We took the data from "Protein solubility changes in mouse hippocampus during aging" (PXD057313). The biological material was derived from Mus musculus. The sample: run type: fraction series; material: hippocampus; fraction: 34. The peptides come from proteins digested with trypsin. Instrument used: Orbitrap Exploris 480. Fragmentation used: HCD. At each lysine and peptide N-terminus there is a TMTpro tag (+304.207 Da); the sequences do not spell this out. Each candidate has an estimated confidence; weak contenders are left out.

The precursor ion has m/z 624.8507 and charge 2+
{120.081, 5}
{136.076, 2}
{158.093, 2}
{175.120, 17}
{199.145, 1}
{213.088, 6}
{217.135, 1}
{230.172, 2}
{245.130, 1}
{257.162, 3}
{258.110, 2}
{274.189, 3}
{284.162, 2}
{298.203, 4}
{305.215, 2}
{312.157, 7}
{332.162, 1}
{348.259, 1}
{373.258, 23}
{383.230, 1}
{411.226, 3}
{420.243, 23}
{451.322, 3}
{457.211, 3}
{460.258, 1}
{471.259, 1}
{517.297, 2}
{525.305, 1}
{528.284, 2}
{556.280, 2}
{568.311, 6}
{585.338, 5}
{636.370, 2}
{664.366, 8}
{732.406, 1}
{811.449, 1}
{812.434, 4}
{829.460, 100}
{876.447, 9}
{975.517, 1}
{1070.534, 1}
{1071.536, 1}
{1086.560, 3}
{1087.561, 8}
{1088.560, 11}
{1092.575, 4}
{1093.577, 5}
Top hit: DPFPDVVR
Confidence: 99%
Modifications: only the fixed ones; Mass error: +2.7 ppm; Explained intensity: 81%; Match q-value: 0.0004; From protein: Microtubule-associated serine/threonine-protein kinase 1 (Mast1, Q9R1L5); Location: 333-340; Neutral mass: 1247.687 Da
Identified fragments: 120.081 [imm F]; 158.093 [y(1)-NH3]; 175.120 [y(1)]; 199.145 [internal VV]; 213.088 [internal PD]; 217.135 [internal PF-CO]; 245.130 [internal PF]; 257.162 [y(2)-NH3]; 274.189 [y(2)]; 305.215 [intact tag]; 312.157 [internal PDV]; 373.258 [y(3)]; 411.226 [internal PDVV]; 420.243 [b(1)]; 457.211 [internal PFPD]; 471.259 [y(4)-NH3]; 517.297 [b(2)]; 556.280 [internal PFPDV]; 568.311 [y(5)-NH3]; 585.338 [y(5)]; 636.370 [a(3)]; 664.366 [b(3)]; 732.406 [y(6)]; 811.449 [y(7)-H2O]; 812.434 [y(7)-NH3]; 829.460 [y(7)]; 876.447 [b(5)]; 975.517 [b(6)]